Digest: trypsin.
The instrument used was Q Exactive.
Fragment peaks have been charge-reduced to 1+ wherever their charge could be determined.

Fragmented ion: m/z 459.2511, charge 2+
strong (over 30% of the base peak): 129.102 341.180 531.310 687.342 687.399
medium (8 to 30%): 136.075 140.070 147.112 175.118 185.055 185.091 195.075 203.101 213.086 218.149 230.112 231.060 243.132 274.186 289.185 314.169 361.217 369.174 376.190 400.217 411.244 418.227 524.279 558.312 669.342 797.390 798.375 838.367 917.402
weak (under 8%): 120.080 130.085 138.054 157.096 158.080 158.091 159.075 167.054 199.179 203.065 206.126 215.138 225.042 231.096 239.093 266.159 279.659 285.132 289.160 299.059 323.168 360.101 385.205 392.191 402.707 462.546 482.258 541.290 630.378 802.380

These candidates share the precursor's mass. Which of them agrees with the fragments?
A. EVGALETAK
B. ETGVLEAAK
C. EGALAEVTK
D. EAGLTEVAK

B, i.e. ETGVLEAAK. Matched fragment ions of the b and y series: 2 for A, 9 for B, 1 for C and 2 for D.

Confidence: 0.99
Fragment annotation: 147.112: y1, 218.149: y2, 289.185: y3, 418.227: y4, 531.310: y5, 266.159: y5^2+, 630.378: y6, 687.399: y7, 231.096: b2, 129.102: y1-H2O, 130.085: y1-NH3, 400.217: y4-H2O, 213.086: b2-H2O, 369.174: b4-H2O, 482.258: b5-H2O, 203.101: a2, 314.169: int LEA, 385.205: int LEAA